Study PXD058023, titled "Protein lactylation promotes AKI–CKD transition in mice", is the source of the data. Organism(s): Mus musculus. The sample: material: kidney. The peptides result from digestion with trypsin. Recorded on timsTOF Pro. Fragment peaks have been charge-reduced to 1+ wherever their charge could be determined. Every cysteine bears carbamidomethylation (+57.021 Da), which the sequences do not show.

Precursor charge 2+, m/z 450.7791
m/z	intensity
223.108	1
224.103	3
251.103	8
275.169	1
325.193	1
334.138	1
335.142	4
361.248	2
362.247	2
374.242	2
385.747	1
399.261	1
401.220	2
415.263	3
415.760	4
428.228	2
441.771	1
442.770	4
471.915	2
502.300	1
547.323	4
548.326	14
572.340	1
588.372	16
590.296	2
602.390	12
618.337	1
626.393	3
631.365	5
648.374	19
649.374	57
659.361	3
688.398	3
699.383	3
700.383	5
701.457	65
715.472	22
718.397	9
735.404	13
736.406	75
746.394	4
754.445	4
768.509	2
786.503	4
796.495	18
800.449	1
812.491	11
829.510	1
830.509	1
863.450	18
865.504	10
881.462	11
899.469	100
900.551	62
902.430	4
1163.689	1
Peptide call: NALK[hydroxyisobutyryl]LQK - tentative
Precursor neutral mass: 899.544 Da
Annotation: [(275.169, "y2"), (441.771, "precursor-18(2+)"), (602.390, "y4"), (626.393, "b5"), (715.472, "y5"), (754.445, "b6"), (786.503, "y6"), (900.551, "precursor")]